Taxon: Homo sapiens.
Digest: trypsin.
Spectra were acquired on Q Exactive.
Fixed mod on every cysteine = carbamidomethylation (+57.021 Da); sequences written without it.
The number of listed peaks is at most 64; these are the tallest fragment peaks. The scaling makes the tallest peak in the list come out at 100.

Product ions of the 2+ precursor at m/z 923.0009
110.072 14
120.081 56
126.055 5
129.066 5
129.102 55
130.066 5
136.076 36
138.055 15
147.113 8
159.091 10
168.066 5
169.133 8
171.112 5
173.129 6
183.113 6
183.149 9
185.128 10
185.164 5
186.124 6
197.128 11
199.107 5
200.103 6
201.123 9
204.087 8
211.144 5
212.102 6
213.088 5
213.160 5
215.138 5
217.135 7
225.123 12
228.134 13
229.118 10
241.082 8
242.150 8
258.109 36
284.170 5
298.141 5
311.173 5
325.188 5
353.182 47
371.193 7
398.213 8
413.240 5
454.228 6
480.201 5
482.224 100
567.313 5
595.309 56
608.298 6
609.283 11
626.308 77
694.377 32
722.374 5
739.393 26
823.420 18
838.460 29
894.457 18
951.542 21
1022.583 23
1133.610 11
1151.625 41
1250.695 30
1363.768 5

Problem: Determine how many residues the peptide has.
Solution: Its length is 16 residues.

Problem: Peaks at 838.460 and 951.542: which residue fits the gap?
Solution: A residue mass of 113.084, that of leucine or isoleucine (L/I), matches the observed gap of 113.082.

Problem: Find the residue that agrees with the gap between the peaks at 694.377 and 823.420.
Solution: The gap amounts to 129.043; the matching residue is glutamate (E) at residue mass 129.043.

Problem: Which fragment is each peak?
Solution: 147.113 is y1+ +K; 284.170 is y2+ +H; 398.213 is y3+ +N; 626.308 is y5+ +PM; 739.393 is y6+ +L; 838.460 is y7+ +V; 951.542 is y8+ +I; 1022.583 is y9+ +A; 1151.625 is y10+ +E; 1250.695 is y11+ +V; 1363.768 is y12+ +L; 225.123 is b2+ +(-17.03)-QI; 353.182 is b3+ +Q; 482.224 is b4+ +E; 595.309 is b5+ +L; 694.377 is b6+ +V; 823.420 is b7+ +E; 894.457 is b8+ +A; 129.102 is y1-H2O+; 609.283 is y5-NH3+; 1133.610 is y10-H2O+; 567.313 is y10-H2O++; 197.128 is a2+; 325.188 is a3+; 454.228 is a4+; 183.149 is internal LP-CO; 185.128 is internal AI; 185.164 is internal LV-CO; 201.123 is internal VE-CO; 211.144 is internal LP; 213.160 is internal LV; 229.118 is internal VE; 242.150 is internal IQ; 258.109 is internal QE; 371.193 is internal IQE; 413.240 is internal LVEA; 480.201 is internal PMNH; 110.072 is imm. H

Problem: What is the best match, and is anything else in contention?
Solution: (-17.03)-QIQELVEAIVLPMNHK
Est. probability: 0.99